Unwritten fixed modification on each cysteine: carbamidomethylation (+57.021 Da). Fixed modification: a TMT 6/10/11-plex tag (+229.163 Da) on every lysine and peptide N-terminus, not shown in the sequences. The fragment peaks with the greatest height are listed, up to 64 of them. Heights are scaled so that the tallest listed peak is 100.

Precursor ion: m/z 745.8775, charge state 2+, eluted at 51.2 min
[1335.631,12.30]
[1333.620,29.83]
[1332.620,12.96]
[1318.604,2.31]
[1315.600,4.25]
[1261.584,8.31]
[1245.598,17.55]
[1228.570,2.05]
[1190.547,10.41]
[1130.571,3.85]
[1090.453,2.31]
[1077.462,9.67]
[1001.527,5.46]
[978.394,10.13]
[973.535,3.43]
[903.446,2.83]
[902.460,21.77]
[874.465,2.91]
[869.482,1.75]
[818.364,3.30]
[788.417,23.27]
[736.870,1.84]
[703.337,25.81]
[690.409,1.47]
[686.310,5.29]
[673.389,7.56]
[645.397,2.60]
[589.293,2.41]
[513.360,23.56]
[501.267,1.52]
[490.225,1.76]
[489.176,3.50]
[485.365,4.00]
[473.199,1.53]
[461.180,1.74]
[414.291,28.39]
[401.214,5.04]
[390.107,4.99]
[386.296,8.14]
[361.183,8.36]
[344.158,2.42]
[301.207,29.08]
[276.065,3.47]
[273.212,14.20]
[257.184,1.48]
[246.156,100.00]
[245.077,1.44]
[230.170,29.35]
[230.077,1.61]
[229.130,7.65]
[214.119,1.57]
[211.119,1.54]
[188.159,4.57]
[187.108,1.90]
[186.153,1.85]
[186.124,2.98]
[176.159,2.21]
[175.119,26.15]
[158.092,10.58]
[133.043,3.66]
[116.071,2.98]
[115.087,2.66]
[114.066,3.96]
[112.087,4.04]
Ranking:
1. ALVCDNVEDAR, probability 99%
Elemental formula: C58[13C]4H104N17[15N]O22S | Monoisotopic mass: 1489.7398 Da | Matched intensity: 81% | Bond coverage: 10 of 10 | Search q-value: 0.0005 | From protein: Structural maintenance of chromosomes protein 1A (SMC1A, Q14683) | Observed mass: 1489.740 Da | Specificity: one end was not made by the enzyme
Explained peaks: 246.156 [y2] | 230.170 [tag ion] | 301.207 [b1] | 414.291 [b2] | 175.119 [y1] | 703.337 [y6] | 513.360 [b3] | 788.417 [b5] | 902.460 [b6] | 1245.598 [b9] | 273.212 [a1] | 158.092 [y1-NH3] | 1190.547 [y10] | 978.394 [y8] | 1077.462 [y9] | 361.183 [y3] | 386.296 [a2] | 229.130 [y2-NH3] | 673.389 [b4] | 1001.527 [b7] | 686.310 [y6-NH3] | 390.107 [internal CDN] | 112.087 [imm(R-NH3)] | 485.365 [a3] | 1130.571 [b8] | 133.043 [imm(C(cam))] | 489.176 [internal VCDN] | 276.065 [internal CD] | 973.535 [a7] | 818.364 [y7] | 186.124 [internal NV-CO] | 874.465 [a6] | 645.397 [a4] | 344.158 [y3-NH3] | 589.293 [y5] | 1228.570 [b9-NH3] | 736.870 [parent-H2O++] | 490.225 [y4] | 230.077 [internal DN] | 214.119 [internal NV] | 473.199 [y4-NH3] | 245.077 [internal ED]

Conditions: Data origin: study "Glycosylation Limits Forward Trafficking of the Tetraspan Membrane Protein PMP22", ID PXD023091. Species of origin: Homo sapiens. The sample: strain: HEK293; material: cell lysate; treatment: anti-myc co-immunoprecipitation (PMP22 bait); extract: anti-myc immunoprecipitate; method: TMT 6-plex, MudPIT LC-MS/MS. Proteins were cut into peptides with trypsin. Acquired with HCD fragmentation.